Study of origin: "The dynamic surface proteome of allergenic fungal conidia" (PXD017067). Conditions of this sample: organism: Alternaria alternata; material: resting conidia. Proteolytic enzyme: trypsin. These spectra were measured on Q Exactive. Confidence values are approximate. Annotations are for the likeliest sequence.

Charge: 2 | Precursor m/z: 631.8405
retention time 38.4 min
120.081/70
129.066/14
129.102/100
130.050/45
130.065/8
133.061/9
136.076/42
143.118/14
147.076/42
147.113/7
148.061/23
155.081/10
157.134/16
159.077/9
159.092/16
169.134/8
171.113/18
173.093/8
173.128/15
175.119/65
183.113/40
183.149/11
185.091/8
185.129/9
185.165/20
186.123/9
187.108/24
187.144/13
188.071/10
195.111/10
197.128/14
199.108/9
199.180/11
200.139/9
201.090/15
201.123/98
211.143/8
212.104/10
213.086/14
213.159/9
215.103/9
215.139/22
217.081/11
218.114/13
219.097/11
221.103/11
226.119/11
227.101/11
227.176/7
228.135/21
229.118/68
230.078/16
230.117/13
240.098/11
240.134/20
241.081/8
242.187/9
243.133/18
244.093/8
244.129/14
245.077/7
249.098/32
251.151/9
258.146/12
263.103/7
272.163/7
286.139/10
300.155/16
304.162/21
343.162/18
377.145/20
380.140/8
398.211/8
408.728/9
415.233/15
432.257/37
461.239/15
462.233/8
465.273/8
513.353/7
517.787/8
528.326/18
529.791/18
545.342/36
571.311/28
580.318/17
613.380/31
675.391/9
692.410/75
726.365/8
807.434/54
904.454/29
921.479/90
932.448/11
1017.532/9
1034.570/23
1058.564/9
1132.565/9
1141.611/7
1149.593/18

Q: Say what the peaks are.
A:
175.119	y1 +R
304.162	y2 +E
432.257	y3 +K
545.342	y4 +I
692.410	y5 +F
807.434	y6 +D
921.479	y7 +N
461.239	y7++
1034.570	y8 +I
517.787	y8++
1149.593	y9 +D
229.118	b2 +LD
415.233	y3-NH3
904.454	y7-NH3
1017.532	y8-NH3
1132.565	y9-NH3
201.123	a2
343.162	internal DIN
377.145	internal NDF
120.081	immonium F

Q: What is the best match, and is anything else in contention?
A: LDINDFIKER - high, 99%

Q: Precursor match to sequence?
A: With a calculated m/z of 631.8406, the error comes to -0.2 ppm.

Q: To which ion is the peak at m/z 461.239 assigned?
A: The signal at m/z 461.239 corresponds to y7++, namely the last 7 residues (NDFIKER), charge 2+.

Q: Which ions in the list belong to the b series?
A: b2.